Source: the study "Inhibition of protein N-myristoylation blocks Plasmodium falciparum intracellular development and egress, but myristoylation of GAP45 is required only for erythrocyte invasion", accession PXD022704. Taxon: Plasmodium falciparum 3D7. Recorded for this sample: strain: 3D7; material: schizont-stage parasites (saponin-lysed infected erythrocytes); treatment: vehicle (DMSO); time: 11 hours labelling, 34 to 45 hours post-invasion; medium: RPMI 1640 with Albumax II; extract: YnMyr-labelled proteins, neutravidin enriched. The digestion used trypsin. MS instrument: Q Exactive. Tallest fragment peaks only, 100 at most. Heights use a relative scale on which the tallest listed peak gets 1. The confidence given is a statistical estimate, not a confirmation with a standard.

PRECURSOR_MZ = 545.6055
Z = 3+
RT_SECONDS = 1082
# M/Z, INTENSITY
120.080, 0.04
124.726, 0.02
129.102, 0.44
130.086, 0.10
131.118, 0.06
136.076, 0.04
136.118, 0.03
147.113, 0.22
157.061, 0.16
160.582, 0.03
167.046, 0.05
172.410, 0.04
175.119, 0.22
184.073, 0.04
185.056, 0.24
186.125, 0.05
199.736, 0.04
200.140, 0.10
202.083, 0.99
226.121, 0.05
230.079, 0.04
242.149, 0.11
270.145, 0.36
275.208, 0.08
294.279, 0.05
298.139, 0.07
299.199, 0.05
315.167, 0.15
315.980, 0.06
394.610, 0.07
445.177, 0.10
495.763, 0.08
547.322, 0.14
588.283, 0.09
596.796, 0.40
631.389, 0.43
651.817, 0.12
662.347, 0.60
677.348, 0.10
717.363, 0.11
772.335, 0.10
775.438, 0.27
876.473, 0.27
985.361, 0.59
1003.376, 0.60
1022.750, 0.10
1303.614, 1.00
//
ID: SNIQSDNTLDNSAKK
P(correct): 0.99
Other possibilities: n/a
From protein: Uncharacterized protein (PF3D7_1411100.1, Q8ILY4) | Protein positions: 6-20 | Organism: Plasmodium falciparum | Residues whose order the peaks leave open: S1-N2, S5-D6, N11-A13
Peak assignments: y1-H2O = 129.10; y1-NH3 = 130.09; y1 = 147.11; b2-H2O = 184.07; b2-NH3 = 185.06; int(AK) = 200.14; b2 = 202.08; int(DN) = 230.08; int(IQ) = 242.15; y2 = 275.21; b3-NH3 = 298.14; b3 = 315.17; y9++ = 495.76; y5 = 547.32; y11-NH3++ = 588.28; y11++ = 596.80; y12-H2O++ = 651.82; y6 = 662.35; y13++ = 717.36; y7 = 775.44; y8 = 876.47; y12-NH3 = 1303.61